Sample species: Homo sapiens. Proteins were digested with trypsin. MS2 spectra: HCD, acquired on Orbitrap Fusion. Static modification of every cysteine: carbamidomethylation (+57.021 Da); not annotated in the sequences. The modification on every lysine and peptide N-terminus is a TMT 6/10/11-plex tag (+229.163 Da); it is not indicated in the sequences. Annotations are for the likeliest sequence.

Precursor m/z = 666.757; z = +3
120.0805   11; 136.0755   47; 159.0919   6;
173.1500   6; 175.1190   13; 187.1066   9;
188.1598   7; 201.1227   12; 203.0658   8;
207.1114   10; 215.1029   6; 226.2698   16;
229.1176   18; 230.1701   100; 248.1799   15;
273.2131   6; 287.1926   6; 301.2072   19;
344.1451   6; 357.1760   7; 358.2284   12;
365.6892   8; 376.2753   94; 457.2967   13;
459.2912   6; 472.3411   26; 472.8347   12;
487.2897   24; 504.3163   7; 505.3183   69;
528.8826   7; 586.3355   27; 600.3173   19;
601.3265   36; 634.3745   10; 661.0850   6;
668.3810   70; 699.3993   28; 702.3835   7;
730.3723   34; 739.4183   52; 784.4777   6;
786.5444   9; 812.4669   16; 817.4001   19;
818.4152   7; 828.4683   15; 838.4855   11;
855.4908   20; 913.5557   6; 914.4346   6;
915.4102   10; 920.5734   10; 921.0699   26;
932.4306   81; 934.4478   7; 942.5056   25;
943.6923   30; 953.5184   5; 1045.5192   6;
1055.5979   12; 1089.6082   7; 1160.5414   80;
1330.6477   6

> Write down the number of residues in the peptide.
12 residues long.

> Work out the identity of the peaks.
y1 = 376.2753 | y4^2 = 472.3411 | y5^2 = 528.8826 | b1 = 287.1926 | b2 = 358.2284 | b3 = 457.2967 | b4 = 586.3355 | b6 = 828.4683 | b7 = 942.5056 | b8 = 1055.5979 | p-NH3^3 = 661.0850 | tag ion = 230.1701

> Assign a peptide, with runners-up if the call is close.
GAVELENLPLKK (confidence 0.99)

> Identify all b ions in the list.
b1, b2, b3, b4, b6, b7 and b8.

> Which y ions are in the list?
y1, y4 and y5.

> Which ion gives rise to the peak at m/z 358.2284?
That peak, m/z 358.2284, is b2: the first 2 residues (GA), charge 1+.